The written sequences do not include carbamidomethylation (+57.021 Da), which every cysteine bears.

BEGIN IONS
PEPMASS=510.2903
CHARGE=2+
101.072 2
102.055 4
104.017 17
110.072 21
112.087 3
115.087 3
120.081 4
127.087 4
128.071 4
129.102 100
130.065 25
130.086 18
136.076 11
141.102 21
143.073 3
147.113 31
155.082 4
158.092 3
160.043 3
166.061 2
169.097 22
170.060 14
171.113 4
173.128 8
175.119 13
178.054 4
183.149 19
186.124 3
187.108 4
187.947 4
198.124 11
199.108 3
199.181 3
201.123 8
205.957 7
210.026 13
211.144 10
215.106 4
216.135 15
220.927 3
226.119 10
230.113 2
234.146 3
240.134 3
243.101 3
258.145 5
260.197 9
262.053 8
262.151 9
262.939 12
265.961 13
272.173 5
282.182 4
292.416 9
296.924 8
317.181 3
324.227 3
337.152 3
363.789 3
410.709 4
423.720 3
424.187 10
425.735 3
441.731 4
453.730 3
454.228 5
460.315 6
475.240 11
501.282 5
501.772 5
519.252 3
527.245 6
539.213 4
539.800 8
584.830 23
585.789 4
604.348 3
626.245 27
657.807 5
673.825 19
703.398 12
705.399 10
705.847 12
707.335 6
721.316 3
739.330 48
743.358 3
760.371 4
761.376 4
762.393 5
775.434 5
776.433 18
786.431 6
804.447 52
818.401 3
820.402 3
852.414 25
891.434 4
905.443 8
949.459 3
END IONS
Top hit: SKTNESLLK
Match probability: 0.99
Mods: none; Share of listed intensity explained: 29%; Backbone bonds with an ion: 5 of 8; Neutral mass: 1018.566 Da
Peak identities: imm(E) at 102.055 | y1-H2O at 129.102 | y1-NH3 at 130.086 | y1 at 147.113 | b2-H2O at 198.124 | b2-NH3 at 199.108 | b2 at 216.135 | y2 at 260.197 | b3 at 317.181 | y4 at 460.315 | prec-H2O²⁺ at 501.282 | prec-NH3²⁺ at 501.772 | y6 at 703.398 | b7-NH3 at 743.358 | y7-H2O at 786.431 | y7 at 804.447

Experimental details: Proteins were proteolysed with trypsin. The peak lists were processed by MaxQuant, which moves fragments of known charge to their 1+ m/z.